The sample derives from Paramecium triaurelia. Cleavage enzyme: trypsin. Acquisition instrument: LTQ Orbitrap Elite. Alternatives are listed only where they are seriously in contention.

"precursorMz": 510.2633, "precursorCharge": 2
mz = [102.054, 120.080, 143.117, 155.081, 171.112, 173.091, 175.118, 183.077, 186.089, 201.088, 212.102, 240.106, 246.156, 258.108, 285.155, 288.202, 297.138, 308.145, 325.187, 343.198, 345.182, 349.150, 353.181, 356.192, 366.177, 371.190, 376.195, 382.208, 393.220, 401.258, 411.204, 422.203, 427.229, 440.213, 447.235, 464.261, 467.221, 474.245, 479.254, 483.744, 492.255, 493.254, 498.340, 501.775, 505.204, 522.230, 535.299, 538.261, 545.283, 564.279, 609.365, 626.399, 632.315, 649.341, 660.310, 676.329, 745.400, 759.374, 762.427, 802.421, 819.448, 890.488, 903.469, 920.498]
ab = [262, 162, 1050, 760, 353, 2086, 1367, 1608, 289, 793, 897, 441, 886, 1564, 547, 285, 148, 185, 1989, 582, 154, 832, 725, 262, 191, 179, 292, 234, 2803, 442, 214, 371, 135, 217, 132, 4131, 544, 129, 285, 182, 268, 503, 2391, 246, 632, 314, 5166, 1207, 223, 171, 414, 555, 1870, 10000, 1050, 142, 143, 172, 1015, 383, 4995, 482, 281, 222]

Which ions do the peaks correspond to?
{"175.118": "y1 +R", "246.156": "y2 +A", "393.220": "y3 +F", "464.261": "y4 +A", "535.299": "y5 +A", "649.341": "y6 +N", "762.427": "y7 +L", "819.448": "y8 +G", "890.488": "y9 +A", "201.088": "b2 +EA", "258.108": "b3 +G", "371.190": "b4 +L", "376.195": "y3-NH3", "447.235": "y4-NH3", "632.315": "y6-NH3", "745.400": "y7-NH3", "802.421": "y8-NH3", "183.077": "b2-H2O", "353.181": "b4-H2O", "467.221": "b5-H2O", "538.261": "b6-H2O", "102.054": "a1", "173.091": "a2", "343.198": "a4", "143.117": "GL-CO internal", "171.112": "GL internal", "186.089": "NA internal", "285.155": "GLN internal", "356.192": "AGLN internal", "120.080": "imm F"}

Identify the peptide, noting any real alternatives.
EAGLNAAFAR
Confidence: fairly high, 90%

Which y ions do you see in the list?
y1, y2, y3, y4, y5, y6, y7, y8 and y9.

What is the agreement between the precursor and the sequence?
Theoretical m/z 510.2671; mass error -7.4 ppm.